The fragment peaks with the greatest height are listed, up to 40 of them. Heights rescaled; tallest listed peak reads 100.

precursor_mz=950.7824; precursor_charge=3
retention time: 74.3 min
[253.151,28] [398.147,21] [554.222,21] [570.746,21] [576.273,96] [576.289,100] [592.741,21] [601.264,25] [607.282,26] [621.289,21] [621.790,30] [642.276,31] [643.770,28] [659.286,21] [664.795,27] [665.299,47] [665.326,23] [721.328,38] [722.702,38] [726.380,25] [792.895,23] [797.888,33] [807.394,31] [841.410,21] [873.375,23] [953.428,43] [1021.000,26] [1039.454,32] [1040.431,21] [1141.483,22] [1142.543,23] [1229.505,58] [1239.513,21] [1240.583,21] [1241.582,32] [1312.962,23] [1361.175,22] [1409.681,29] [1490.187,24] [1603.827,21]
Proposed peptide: HDYEIVDGEGNVIGIVTSGTMSPSMNK - possible
Peak annotations: y5+ 576.273 | y10+ 1039.454 | y11++ +T 570.746 | y14+ +GIV 1409.681 | b11+ 1229.505 | b12++ +V 664.795 | b13++ +I 721.328 | y16-H2O+ 1603.827 | b3-H2O+ 398.147 | b9-H2O+ 1040.431 | b15-NH3++ 797.888

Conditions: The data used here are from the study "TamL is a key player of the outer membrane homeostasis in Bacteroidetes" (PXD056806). Species sampled: Flavobacterium johnsoniae. Digestion was done with trypsin. Instrument | timsTOF Pro.